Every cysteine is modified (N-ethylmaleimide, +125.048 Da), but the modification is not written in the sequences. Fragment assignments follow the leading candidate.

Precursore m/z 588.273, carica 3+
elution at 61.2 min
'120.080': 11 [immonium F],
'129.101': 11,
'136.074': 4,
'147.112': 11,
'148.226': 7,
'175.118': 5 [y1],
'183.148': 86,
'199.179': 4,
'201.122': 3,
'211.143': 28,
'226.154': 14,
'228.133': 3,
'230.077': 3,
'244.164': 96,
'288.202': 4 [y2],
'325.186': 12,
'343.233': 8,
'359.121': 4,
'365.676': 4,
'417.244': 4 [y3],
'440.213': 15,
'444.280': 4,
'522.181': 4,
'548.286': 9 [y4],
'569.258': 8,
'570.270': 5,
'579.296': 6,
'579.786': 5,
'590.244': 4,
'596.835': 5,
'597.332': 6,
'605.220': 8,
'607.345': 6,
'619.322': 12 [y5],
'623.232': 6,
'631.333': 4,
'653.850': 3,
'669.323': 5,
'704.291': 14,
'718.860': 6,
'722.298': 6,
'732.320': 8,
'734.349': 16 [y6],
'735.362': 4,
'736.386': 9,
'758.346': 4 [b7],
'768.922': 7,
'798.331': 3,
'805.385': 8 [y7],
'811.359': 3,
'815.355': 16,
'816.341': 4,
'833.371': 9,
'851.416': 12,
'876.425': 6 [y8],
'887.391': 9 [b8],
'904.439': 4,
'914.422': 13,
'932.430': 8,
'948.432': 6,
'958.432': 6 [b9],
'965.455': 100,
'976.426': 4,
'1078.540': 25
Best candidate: FTGHSDLEAADAMELR (confidence 90%)
Modified residues: none | Protein match: 3-hydroxyisobutyryl-CoA hydrolase (FGENESH: predicted gene_7.106, A0A0K3CH59) | Protein positions: 327-342 | Species: Rhodotorula toruloides | Neutral mass: 1761.797 Da | Residues the ladder does not order: F1-L7

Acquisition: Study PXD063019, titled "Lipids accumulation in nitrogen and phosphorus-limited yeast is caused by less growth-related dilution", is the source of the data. The study covers Yarrowia lipolytica and Rhodotorula toruloides. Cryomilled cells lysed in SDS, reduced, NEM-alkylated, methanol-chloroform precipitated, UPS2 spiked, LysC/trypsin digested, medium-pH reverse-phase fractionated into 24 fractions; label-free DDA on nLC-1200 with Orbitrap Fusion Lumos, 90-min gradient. Sample conditions: strain: IFO0880; material: cells; method: label-free data-dependent acquisition, Orbitrap Fusion Lumos. The proteins underwent trypsin digestion. Fragmentation type: HCD.